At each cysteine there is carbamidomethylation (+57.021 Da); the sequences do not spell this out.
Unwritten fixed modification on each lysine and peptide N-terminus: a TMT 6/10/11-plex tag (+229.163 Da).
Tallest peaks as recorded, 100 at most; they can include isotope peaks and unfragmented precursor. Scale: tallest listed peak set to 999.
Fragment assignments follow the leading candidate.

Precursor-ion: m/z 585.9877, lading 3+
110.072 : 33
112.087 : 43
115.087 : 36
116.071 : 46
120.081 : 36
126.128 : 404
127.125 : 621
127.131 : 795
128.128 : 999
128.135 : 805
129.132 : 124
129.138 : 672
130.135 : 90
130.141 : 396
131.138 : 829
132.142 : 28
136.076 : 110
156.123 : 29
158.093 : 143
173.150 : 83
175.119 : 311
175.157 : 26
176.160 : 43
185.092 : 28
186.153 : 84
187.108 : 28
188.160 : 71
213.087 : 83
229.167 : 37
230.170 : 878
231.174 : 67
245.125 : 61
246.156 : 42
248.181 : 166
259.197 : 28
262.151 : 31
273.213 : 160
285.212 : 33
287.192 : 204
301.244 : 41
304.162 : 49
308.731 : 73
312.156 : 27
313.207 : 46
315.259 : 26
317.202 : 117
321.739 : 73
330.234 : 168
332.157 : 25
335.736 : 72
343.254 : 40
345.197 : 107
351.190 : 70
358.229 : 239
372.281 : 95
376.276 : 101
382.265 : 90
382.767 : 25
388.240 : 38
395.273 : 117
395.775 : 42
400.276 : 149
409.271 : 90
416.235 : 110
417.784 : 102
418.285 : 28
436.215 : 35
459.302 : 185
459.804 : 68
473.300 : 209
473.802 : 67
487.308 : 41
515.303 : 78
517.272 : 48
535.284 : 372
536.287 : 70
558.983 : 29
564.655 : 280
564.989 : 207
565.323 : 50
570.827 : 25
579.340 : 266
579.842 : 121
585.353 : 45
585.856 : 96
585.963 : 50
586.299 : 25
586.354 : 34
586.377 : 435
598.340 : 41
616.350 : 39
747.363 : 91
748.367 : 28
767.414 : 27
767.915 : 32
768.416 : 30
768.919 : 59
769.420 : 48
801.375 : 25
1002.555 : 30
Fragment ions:
* 112.09 = imm R-NH3
* 120.08 = imm F
* 126.13 = reporter
* 127.13 = reporter
* 127.13 = reporter
* 128.13 = reporter
* 128.14 = reporter
* 129.13 = reporter
* 129.14 = reporter
* 130.14 = reporter
* 130.14 = reporter
* 131.14 = reporter
* 132.14 = reporter 13C
* 158.09 = y1-NH3
* 175.12 = y1
* 230.17 = cleaved tag
* 231.17 = cleaved tag 13C
* 245.13 = y2-NH3
* 262.15 = y2
* 332.16 = y3-NH3
* 436.22 = y4
* 517.27 = y5-H2O
* 535.28 = y5
* 536.29 = y5 13C
* 564.66 = p-CH4SO+++
* 564.99 = p-CH4SO+++ 13C
* 565.32 = p-CH4SO+++ 13C2
* 747.36 = y7
* 748.37 = y7 13C
Interpretation: M[Oxidation]KFQPDVSSSR
P(correct): 99%
Modifications: oxidation on M1
Calculated monoisotopic mass: 1754.9391 Da
Mass error: +1.2 ppm
Backbone bonds with an ion: 5 of 10
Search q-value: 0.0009
Observed mass: 1754.941 Da
Order taken from the database: M1-Q4, P5-D6

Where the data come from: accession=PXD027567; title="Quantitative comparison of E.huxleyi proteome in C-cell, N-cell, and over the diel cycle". Organism(s): Emiliania huxleyi. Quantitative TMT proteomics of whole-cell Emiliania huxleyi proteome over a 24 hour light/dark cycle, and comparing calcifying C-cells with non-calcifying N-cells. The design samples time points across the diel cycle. The peptides come from proteins digested with trypsin. Mass spectrometer Q Exactive HF, fragmentation HCD.